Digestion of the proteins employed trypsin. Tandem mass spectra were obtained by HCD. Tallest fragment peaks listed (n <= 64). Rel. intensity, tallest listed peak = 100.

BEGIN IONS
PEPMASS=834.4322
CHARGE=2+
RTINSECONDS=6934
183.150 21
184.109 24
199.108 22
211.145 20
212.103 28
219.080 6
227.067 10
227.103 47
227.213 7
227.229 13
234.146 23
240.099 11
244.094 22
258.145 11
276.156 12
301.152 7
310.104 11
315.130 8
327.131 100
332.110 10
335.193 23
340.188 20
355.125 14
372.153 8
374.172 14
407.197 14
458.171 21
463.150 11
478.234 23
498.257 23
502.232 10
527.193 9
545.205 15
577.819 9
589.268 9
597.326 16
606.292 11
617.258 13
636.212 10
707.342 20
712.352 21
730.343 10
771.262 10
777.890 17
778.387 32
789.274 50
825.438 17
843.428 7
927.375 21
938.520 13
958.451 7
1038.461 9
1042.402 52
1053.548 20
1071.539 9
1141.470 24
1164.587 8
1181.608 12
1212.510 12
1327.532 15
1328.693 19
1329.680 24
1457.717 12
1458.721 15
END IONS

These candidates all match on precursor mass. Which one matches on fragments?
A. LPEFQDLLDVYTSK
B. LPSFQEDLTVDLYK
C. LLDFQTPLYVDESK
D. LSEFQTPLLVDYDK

A: LPEFQDLLDVYTSK. Compare the matched b and y ions: 16 for A, 3 for B, 2 for C and 1 for D.

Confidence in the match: firm
Peak labels:
183.150,a2
211.145,b2
234.146,y2
335.193,y3
340.188,b3
374.172,int PEF
498.257,y4
502.232,int PEFQ
597.326,y5
617.258,int PEFQD
712.352,y6
730.343,b6
777.890,y13++
825.438,y7
843.428,b7
938.520,y8
1053.548,y9
1071.539,b9
1164.587,y10-NH3
1181.608,y10
1457.717,y12
1458.721,y12 13C